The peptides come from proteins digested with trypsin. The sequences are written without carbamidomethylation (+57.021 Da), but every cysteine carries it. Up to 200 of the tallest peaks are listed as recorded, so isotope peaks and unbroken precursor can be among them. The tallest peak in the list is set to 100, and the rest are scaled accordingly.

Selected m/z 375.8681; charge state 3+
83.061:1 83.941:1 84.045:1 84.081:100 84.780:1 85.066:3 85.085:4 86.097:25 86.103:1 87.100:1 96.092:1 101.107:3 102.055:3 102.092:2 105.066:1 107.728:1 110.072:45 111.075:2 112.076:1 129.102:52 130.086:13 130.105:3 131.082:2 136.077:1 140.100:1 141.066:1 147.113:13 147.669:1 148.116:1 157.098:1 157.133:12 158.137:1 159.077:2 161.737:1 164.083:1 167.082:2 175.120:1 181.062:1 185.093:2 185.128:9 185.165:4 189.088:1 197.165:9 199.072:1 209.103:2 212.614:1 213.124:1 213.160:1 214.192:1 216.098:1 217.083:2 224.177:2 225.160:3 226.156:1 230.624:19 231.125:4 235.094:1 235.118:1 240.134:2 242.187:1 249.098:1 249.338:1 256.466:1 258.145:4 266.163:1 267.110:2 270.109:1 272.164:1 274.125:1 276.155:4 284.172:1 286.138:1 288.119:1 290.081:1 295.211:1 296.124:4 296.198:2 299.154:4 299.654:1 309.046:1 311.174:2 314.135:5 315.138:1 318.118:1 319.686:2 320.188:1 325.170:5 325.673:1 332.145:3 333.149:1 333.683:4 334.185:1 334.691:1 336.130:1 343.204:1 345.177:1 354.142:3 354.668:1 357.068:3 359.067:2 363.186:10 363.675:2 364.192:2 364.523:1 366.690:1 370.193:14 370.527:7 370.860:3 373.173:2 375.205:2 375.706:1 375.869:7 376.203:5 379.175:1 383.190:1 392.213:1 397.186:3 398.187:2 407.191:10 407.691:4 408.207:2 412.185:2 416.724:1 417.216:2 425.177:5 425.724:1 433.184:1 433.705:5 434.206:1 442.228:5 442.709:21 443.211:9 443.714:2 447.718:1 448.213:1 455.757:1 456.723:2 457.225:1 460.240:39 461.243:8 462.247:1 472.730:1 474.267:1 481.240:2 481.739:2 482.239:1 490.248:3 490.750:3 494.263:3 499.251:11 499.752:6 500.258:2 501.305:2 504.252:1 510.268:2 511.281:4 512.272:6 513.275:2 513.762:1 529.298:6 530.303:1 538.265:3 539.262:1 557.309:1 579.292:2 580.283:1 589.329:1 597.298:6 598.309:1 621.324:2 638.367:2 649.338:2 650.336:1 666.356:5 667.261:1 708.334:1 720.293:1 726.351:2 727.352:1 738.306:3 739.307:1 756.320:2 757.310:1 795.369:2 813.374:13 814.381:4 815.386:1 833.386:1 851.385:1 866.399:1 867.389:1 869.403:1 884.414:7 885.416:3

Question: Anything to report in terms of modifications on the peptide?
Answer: No, none to report.

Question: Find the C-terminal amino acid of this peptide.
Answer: K, lysine.

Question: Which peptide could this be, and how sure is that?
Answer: KLASEHPSEK, probability 99%

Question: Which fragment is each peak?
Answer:
84.045	imm. E-H2O
84.081	imm. K-NH3
85.085	imm. K-NH3+i
86.097	imm. L/I
87.100	imm. L/I+i
101.107	a1
102.055	imm. E
110.072	imm. H
111.075	imm. H+i
129.102	y1-H2O
130.086	y1-NH3
130.105	y1-H2O+i
131.082	int AS-CO
141.066	int AS-H2O
147.113	y1
148.116	y1+i
157.098	int PS-CO
157.133	int LA-CO
158.137	int LA-CO+i
159.077	int AS
167.082	int PS-H2O
185.093	int PS
185.128	int LA
189.088	int SE-CO
199.072	int SE-H2O
214.192	a2
217.083	int SE
224.177	b2-H2O
225.160	b2-NH3
230.624	y4(2+)
231.125	y4(2+)+i
235.118	int HP
242.187	b2
249.098	int EH-H2O
258.145	y2-H2O
267.110	int EH
270.109	int ASE-H2O
276.155	y2
288.119	int ASE
295.211	b3-H2O
296.124	int PSE-H2O
296.198	b3-NH3
299.154	y5(2+)
299.654	y5(2+)+i
314.135	int PSE
315.138	int PSE+i
325.170	b6-NH3(2+)
325.673	b6-NH3(2+)+i
333.683	b6(2+)
334.185	b6(2+)+i
336.130	int SEH-H2O
345.177	y3-H2O
354.142	int SEH
354.668	y6-H2O(2+)
363.186	y3
363.675	y6(2+)
364.192	y3+i
370.193	p-NH3(3+)
370.527	p-NH3(3+)+i
370.860	p-NH3(3+)+2i
375.869	p(3+)
376.203	p(3+)+i
407.191	y7(2+)
407.691	y7(2+)+i
416.724	b8-H2O(2+)
417.216	b8-NH3(2+)
425.177	int ASEH
425.724	b8(2+)
433.705	y8-H2O(2+)
434.206	y8-H2O(2+)+i
442.228	y4-H2O
442.709	y8(2+)
443.211	y8(2+)+i
443.714	y8(2+)+2i
460.240	y4
461.243	y4+i
462.247	y4+2i
481.240	b9-H2O(2+)
481.739	b9-H2O(2+)+i
482.239	b9-H2O(2+)+2i
490.248	b9(2+)
490.750	b9(2+)+i
499.251	y9(2+)
499.752	y9(2+)+i
500.258	y9(2+)+2i
501.305	a5
512.272	b5-NH3
513.275	b5-NH3+i
529.298	b5
530.303	b5+i
579.292	y5-H2O
597.298	y5
666.356	b6
708.334	y6-H2O
795.369	y7-H2O
813.374	y7
814.381	y7+i
815.386	y7+2i
866.399	y8-H2O
867.389	y8-NH3
884.414	y8
885.416	y8+i

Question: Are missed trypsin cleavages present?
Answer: Missed cleavage count: 1; located after K1.

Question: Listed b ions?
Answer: b2, b5, b6, b8 and b9.

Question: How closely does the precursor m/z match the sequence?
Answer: Calculated m/z 375.8681 implies an error of -0.1 ppm.

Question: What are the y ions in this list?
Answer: y1, y2, y3, y4, y5, y6, y7, y8 and y9.